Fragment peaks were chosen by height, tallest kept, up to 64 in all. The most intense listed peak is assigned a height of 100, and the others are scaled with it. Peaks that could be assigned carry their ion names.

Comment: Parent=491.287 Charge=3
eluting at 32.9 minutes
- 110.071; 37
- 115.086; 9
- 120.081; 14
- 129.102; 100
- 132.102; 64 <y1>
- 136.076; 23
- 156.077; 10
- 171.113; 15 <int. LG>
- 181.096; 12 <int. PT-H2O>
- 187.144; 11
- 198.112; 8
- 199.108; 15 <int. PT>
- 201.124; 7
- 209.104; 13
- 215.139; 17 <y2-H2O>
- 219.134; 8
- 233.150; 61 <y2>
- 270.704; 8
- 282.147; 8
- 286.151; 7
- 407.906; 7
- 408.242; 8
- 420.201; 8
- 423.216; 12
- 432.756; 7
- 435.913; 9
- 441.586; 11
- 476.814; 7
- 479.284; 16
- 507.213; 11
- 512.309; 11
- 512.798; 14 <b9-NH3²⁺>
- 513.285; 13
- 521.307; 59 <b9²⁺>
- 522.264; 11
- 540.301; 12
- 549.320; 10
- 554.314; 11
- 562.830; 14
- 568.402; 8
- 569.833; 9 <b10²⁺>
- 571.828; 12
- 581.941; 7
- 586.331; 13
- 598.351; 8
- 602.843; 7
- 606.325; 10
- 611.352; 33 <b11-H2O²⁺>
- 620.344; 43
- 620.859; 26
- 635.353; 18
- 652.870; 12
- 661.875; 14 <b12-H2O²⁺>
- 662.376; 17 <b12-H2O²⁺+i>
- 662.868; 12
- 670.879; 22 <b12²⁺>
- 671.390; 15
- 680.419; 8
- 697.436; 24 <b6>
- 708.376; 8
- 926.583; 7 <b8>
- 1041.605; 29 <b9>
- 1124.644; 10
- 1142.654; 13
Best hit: KRLGIEKTDPTTL (very strong)
Molecular formula: C64H114N18O21; Monoisotopic mass: 1470.8406 Da; Backbone bonds with an ion: 6 of 12; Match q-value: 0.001; Source protein: C-1-tetrahydrofolate synthase, cytoplasmic (MTHFD1, P11586); Species: Homo sapiens; Neutral mass: 1470.839 Da

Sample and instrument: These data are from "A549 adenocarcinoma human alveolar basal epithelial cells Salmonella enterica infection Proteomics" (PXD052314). The study's record names Escherichia coli and Homo sapiens. Was there a digestion step? No, the peptides were measured without protease treatment. Peptides were fragmented with HCD and the spectra were recorded on Orbitrap Exploris 480.